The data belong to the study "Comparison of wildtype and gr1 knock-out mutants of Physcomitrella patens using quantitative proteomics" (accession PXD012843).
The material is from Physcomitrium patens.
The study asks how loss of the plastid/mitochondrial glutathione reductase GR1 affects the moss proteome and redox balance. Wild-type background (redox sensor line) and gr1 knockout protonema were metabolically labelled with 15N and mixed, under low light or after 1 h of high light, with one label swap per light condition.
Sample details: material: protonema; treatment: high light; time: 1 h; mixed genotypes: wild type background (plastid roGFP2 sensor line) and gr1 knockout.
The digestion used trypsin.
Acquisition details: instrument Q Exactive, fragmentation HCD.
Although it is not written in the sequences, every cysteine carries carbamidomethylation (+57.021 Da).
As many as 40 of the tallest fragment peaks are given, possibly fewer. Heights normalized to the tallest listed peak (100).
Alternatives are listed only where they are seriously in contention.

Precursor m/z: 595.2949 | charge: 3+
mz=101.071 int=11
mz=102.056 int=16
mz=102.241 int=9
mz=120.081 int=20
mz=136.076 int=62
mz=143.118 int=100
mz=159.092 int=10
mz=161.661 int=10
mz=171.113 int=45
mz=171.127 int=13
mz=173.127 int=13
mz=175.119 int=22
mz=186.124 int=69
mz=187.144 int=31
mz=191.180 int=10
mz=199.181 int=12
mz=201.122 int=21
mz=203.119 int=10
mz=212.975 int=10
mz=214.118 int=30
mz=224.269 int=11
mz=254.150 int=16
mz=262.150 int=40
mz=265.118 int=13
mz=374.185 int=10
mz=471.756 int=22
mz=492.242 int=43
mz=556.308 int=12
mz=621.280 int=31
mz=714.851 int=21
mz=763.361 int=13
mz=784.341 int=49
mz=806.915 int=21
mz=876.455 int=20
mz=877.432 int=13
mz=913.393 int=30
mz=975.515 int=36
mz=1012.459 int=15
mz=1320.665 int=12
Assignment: GITINTATVEYETESR (prob. 0.99)
Elemental formula: C75H122N20O30
Precursor error: -0.4 ppm
Intensity explained: 53%
Backbone bonds with an ion: 8 of 15
Source protein: Elongation factor Tu (LOC112286856, A0A2K1LBF5)
Residues: 124-139
Measured neutral mass: 1782.863 Da
Order not fixed by the main ion series: G1-I2, T3-T8, T13-E14
Peaks accounted for: Imm-E 102.056, Imm-Y 136.076, a2 143.118, b2 171.113, internal TV-CO 173.127, y1 175.119, internal TV 201.122, b3-H2O 254.150, y2 262.150, y4 492.242, y5 621.280, y6 784.341, y7 913.393, y8 1012.459